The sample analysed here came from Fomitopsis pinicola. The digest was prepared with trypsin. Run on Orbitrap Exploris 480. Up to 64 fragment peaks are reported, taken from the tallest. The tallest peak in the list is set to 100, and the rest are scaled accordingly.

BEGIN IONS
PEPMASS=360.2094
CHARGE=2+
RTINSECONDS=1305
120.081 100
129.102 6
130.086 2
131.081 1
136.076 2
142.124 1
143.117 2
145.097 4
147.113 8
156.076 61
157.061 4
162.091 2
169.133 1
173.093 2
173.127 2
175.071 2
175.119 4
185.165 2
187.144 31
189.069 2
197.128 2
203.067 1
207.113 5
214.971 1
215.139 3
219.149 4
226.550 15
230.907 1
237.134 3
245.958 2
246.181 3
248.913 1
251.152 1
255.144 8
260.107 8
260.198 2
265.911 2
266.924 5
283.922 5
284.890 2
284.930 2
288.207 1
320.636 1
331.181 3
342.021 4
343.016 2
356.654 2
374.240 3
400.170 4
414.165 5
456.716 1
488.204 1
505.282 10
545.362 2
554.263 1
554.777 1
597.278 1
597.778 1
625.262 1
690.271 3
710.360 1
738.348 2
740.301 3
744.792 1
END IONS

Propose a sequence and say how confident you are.
TIMGAVK
Certainty: very likely

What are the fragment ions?
a2 187.144 | y5 505.282 | y1 147.113 | y1-H2O 129.102 | b2 215.139 | y4 374.240 | y2 246.181 | y1-NH3 130.086 | b2-H2O 197.128

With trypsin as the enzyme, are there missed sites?
Missed sites: 0.

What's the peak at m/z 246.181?
m/z 246.181 is assigned as y2, that is, the last 2 residues (VK), charge 1+.

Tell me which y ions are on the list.
y1, y2, y4 and y5.

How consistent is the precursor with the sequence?
Against the calculated m/z of 360.2096, the error is -0.7 ppm.